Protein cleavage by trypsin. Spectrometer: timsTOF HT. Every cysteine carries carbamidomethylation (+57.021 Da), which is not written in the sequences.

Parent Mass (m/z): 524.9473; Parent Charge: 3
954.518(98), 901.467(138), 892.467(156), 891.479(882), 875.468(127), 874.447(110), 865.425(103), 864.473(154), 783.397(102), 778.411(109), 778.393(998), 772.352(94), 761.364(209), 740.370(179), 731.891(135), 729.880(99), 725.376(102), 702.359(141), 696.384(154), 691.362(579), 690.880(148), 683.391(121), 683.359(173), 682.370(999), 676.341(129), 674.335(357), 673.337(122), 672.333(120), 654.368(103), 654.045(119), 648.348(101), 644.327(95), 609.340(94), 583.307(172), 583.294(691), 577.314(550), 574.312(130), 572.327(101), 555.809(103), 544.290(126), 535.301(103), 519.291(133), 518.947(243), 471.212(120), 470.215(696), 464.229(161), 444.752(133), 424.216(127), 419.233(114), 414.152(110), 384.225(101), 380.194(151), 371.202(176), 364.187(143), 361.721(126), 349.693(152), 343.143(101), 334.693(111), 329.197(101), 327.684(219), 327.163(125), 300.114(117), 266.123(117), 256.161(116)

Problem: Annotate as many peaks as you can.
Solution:
mz,ion
266.123,int. HQ
464.229,y4+
470.215,b4+
518.947,p-H2O+++
577.314,y5+
583.294,b5+
654.368,a6+
674.335,y6-NH3+
682.370,b6+
691.362,y6+
761.364,y7-NH3+
778.393,y7+
778.411,b7-NH3+
864.473,b8-H2O+
874.447,y8-NH3+
891.479,y8+

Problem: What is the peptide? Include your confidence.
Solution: {"GFHQIVLSNLTDTK": "99%"}

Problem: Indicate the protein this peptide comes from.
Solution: BAR domain-containing protein (NEF87_003839, A0ABY6HYC5), residues 193 to 206.

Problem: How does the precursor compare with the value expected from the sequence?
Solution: Compared with the calculated m/z (524.9509), the error amounts to -6.8 ppm.